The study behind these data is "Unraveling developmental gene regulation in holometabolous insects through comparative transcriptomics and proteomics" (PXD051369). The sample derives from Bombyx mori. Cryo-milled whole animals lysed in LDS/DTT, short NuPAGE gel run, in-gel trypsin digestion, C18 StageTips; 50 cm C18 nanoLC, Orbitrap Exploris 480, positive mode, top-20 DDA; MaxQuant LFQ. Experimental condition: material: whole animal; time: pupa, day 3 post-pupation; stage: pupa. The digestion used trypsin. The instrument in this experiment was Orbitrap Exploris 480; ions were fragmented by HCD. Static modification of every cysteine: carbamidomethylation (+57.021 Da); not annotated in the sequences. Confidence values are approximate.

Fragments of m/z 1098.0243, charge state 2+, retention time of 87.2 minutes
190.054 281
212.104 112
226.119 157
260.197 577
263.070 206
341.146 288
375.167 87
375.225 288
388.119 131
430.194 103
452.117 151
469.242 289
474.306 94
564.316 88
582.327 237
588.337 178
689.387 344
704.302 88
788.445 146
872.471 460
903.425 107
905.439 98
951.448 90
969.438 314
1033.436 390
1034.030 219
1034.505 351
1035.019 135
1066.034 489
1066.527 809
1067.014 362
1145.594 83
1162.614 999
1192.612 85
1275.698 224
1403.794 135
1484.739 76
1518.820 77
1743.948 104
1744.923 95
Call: [+42.0106]-M[+15.9949]M[+15.9949]DPQDKLPNYVTNVDLK (confidence 99%)
Calculated monoisotopic mass: 2194.0286 Da
Intensity explained: 66%
Bonds covered: 11 of 17
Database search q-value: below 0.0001
Order taken from the database: M2-D3, P4-Q5, P9-Y11, N14-V15, L17-K18
Matched peaks: b1+ at 190.054; int(PN) at 212.104; int(PQ) at 226.119; y2+ at 260.197; int(M[+15.9949]D) at 263.070; int(DPQ) at 341.146; int(PNY) at 375.167; y3+ at 375.225; b3-CH4SO+ at 388.119; int(TNVD) at 430.194; b3+ at 452.117; int(PQDK) at 469.242; int(PQDKL) at 582.327; y5+ at 588.337; y6+ at 689.387; b11++ at 704.302; y15++ at 872.471; b8-CH4SO+ at 969.438; b8+ at 1033.436; y10-NH3+ at 1145.594; y10+ at 1162.614; y11+ at 1275.698; y12+ at 1403.794; y13+ at 1518.820; y15+ at 1743.948